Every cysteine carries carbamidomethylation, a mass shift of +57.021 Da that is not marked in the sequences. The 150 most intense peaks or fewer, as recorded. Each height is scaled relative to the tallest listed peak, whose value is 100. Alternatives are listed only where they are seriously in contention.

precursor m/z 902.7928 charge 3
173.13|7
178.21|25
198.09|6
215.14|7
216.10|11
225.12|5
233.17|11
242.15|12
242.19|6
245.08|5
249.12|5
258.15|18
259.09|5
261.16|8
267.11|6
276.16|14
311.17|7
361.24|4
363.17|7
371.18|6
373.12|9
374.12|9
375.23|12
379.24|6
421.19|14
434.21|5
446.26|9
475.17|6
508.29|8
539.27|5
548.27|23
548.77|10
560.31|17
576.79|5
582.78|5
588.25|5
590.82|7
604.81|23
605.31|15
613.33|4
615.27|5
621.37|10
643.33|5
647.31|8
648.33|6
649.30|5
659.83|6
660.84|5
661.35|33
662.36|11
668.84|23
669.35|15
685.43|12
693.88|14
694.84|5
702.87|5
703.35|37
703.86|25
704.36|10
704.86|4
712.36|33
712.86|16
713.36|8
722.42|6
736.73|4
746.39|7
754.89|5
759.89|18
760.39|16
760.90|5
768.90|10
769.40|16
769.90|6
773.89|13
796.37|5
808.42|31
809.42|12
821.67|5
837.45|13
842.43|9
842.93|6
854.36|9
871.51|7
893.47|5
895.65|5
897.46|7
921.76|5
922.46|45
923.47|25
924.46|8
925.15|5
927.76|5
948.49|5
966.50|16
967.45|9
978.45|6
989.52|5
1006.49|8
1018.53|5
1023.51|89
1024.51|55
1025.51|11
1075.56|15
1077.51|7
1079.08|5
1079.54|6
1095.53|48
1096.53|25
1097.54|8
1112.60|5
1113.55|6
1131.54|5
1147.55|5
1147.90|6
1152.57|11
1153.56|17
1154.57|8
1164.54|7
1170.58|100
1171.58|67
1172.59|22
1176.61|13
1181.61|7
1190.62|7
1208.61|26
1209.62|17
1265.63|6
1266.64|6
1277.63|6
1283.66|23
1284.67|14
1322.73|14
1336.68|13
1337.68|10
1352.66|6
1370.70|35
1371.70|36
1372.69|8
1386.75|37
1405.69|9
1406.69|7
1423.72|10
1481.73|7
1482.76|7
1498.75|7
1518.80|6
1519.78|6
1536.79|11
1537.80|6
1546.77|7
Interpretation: LKHELTDEELQSLFTNFTNAVEK 0.99
PTMs: none | Chemical formula: C120H188N30O41 | Explained intensity: 75% | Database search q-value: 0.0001 | Residues whose order the peaks leave open: L1-K2, E22-K23
Labelled peaks:
198.09: QS-H2O internal
215.14: LT internal
216.10: QS internal
233.17: LF-CO internal
242.15: LQ internal
242.19: b2
245.08: DE internal
249.12: FT internal
258.15: y2-H2O
259.09: EE internal
261.16: LF internal
267.11: HE internal
276.16: y2
361.24: b3-H2O
363.17: FTN internal
374.12: DEE internal
375.23: y3
379.24: b3
446.26: y4
475.17: TDEE internal
508.29: b4
539.27: b9-H2O++
548.27: b9++
548.77: b9++ iso1
560.31: y5
576.79: y10-H2O++
604.81: b10++
605.31: b10++ iso1
621.37: b5
643.33: y6-H2O
659.83: b11-H2O++
661.35: y6
662.36: y6 iso1
668.84: b11++
669.35: b11++ iso1
703.35: b12-H2O++
703.86: b12-H2O++ iso1
712.36: b12++
712.86: b12++ iso1
713.36: b12++ iso2
722.42: b6
759.89: b13-H2O++
760.39: b13-H2O++ iso1
760.90: b13-H2O++ iso2
768.90: b13++
769.40: b13++ iso1
769.90: b13++ iso2
808.42: y7
809.42: y7 iso1
837.45: b7
842.43: b14++
842.93: b14++ iso1
922.46: y8
923.47: y8 iso1
948.49: b8-H2O
966.50: b8
1006.49: y9-NH3
1023.51: y9
1024.51: y9 iso1
1025.51: y9 iso2
1077.51: b9-H2O
1095.53: b9
1096.53: b9 iso1
1097.54: b9 iso2
1152.57: y10-H2O
1153.56: y10-NH3
1154.57: y10-NH3 iso1
1170.58: y10
1171.58: y10 iso1
1172.59: y10 iso2
1190.62: b10-H2O
1208.61: b10
1209.62: b10 iso1
1266.64: y11-NH3
1283.66: y11
1284.67: y11 iso1
1336.68: b11
1337.68: b11 iso1
1370.70: y12
1371.70: y12 iso1
1405.69: b12-H2O
1406.69: b12-H2O iso1
1423.72: b12
1481.73: y13-NH3
1498.75: y13
1519.78: b13-NH3
1536.79: b13
1537.80: b13 iso1

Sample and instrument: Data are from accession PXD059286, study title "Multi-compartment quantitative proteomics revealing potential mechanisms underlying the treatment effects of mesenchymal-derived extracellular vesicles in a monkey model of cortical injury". The specimen is from Macaca mulatta. Sample conditions: material: depleted plasma; health: cortical injury of primary motor cortex; time: 14 days after injury (before second infusion). Enzyme: trypsin. Instrument used: Orbitrap Fusion Lumos. Fragmentation used: HCD.